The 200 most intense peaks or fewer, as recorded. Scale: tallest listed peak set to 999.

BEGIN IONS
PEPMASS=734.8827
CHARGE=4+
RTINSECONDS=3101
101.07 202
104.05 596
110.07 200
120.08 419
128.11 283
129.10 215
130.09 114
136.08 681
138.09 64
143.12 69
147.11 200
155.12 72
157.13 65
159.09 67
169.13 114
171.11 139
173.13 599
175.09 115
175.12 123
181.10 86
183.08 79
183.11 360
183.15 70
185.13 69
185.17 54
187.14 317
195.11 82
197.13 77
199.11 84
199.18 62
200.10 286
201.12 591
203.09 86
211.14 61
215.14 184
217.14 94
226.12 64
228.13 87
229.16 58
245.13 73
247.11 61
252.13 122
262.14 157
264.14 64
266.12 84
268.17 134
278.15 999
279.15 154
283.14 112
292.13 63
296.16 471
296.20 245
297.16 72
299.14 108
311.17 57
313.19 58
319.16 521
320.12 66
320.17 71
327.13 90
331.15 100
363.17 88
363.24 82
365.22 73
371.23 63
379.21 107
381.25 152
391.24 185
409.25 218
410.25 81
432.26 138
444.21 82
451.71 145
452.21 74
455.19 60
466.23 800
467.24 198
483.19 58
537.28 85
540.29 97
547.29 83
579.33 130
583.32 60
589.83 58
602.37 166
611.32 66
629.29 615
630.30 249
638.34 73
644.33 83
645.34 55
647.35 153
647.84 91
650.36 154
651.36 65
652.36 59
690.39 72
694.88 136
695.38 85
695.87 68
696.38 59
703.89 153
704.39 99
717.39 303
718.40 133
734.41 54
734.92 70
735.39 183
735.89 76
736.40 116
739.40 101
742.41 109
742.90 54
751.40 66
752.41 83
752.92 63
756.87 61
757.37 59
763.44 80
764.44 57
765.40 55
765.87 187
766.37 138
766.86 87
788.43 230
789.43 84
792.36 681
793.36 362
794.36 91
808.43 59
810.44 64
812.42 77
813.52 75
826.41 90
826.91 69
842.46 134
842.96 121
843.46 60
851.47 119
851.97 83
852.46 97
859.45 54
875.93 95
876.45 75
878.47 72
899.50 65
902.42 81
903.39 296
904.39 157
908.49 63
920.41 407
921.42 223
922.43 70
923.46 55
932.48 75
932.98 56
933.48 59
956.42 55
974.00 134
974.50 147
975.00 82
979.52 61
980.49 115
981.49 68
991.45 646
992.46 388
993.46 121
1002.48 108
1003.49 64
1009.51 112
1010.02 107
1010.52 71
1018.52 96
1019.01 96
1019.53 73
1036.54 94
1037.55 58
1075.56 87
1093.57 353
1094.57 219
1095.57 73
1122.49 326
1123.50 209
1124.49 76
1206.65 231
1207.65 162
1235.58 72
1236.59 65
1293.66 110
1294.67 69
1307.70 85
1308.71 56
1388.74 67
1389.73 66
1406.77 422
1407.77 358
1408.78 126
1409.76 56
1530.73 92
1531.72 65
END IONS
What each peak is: 147.11: y1; 262.14: y2; 319.16: y3; 466.23: y4; 629.29: y5; 792.36: y6; 920.41: y7; 991.45: y8; 1122.49: y9; 1235.58: y10; 1530.73: y13; 765.87: y13++; 201.12: b2; 371.23: b4; 583.32: b12++; 647.35: b13++; 1406.77: b14; 703.89: b14++; 752.41: b15++; 851.47: b17++; 129.10: y1-H2O; 130.09: y1-NH3; 903.39: y7-NH3; 451.71: y7-H2O++; 756.87: y13-H2O++; 183.11: b2-H2O; 296.20: b3-H2O; 739.40: b8-H2O; 810.44: b9-H2O; 638.34: b13-H2O++; 1388.74: b14-H2O; 694.88: b14-H2O++; 842.46: b17-H2O++; 173.13: a2; 143.12: internal LG-CO; 157.13: internal LA-CO; 171.11: internal LG; 175.09: internal MA-CO; 181.10: internal PT-H2O; 183.15: internal LP-CO; 185.13: internal LA; 187.14: internal TL-CO; 195.11: internal PP; 197.13: internal TL-H2O; 199.11: internal PT; 200.10: internal AQ; 203.09: internal MA; 211.14: internal LP; 215.14: internal TL; 217.14: internal LM-CO; 228.13: internal LGG; 245.13: internal LM; 264.14: internal QY-CO; 266.12: internal HQ; 278.15: internal PPT-H2O; 292.13: internal QY; 296.16: internal PPT; 320.12: internal FGD; 331.15: internal MAQ; 363.17: internal AQY; 379.21: internal HQL; 409.25: internal LPPT; 455.19: internal QYY; 483.19: internal YFGD; 540.29: internal PPTLM; 611.32: internal PPTLMA; 101.07: imm Q; 104.05: imm M; 110.07: imm H; 120.08: imm F; 136.08: imm Y; 279.15: internal PPT-H2O 13C; 297.16: internal PPT 13C; 320.17: y3 13C; 452.21: y7-H2O++ 13C; 467.24: y4 13C; 630.30: y5 13C; 647.84: b13++ 13C; 695.38: b14-H2O++ 13C; 695.87: b14-H2O++ 13C2; 696.38: b14-H2O++ 13C3; 704.39: b14++ 13C; 757.37: y13-H2O++ 13C; 766.37: y13++ 13C; 793.36: y6 13C; 794.36: y6 13C2; 842.96: b17-H2O++ 13C; 843.46: b17-H2O++ 13C2; 851.97: b17++ 13C; 904.39: y7-NH3 13C; 921.42: y7 13C; 922.43: y7 13C2; 992.46: y8 13C; 993.46: y8 13C2; 1123.50: y9 13C; 1124.49: y9 13C2; 1389.73: b14-H2O 13C; 1407.77: b14 13C; 1408.78: b14 13C2; 1531.72: y13 13C
Potential peptides:
1. VTLGGTDLATVHQLPPTLMAQYYFGDK [fairly high, 90%]
Modifications: none
Calculated mass: 2935.4790 Da
Error: +7.7 ppm
Matched intensity: 67%
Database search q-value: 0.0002
Measured neutral mass: 2935.502 Da
Order taken from the database: V1-T2, L3-G4, G5-H12, P16-T17

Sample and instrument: Proteins were cut into peptides with trypsin. The measurements were made on Q Exactive.